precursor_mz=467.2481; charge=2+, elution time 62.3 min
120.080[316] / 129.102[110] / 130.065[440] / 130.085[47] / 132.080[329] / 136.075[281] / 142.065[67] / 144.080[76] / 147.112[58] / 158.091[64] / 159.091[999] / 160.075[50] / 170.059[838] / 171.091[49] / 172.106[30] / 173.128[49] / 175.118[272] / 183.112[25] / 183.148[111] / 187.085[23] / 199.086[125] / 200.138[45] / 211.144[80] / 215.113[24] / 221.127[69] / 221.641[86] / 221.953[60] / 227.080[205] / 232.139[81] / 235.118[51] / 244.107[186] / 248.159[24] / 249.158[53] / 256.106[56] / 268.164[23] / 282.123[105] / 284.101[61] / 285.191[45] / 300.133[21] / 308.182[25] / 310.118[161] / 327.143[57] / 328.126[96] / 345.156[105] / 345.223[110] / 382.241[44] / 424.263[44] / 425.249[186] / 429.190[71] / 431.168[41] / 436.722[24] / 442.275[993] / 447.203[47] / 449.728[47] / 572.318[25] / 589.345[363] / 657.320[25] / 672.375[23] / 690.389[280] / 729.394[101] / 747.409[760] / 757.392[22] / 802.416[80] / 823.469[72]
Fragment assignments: {"y1 +R": 175.12, "y2 +G": 232.14, "y3 +L": 345.22, "y4 +P": 442.28, "y4^2+": 221.64, "y5 +F": 589.35, "y6 +T": 690.39, "y7 +G": 747.41, "b2 +WG": 244.11, "b3 +T": 345.16, "y1-NH3": 158.09, "y2-NH3": 215.11, "y4-H2O": 424.26, "y4-NH3": 425.25, "y5-NH3": 572.32, "y6-H2O": 672.38, "y7-H2O": 729.39, "b3-H2O": 327.14, "int PL-CO": 183.15, "int PL": 211.14, "int PLG": 268.16, "immonium F": 120.08, "immonium W": 159.09}
ID: WGTFPLGR (99%)
PTMs: none; Calculated monoisotopic mass: 932.4868 Da; Share of listed intensity explained: 56%; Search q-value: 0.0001; From protein: Ribosomal biogenesis protein LAS1L (Las1l, A2BE28); Organism: Mus musculus; Precursor neutral mass: 932.482 Da; Residues whose order the peaks leave open: none

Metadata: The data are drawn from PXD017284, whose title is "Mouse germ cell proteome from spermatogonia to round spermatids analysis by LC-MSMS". The sample was prepared from Mus musculus. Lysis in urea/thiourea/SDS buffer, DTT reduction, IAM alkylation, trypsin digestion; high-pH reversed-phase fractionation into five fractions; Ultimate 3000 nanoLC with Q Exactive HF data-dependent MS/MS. Conditions of this sample: material: male germ cells; fraction: fraction 5. The proteins were cleaved with trypsin. The spectra come from Q Exactive HF, and fragmentation was by HCD.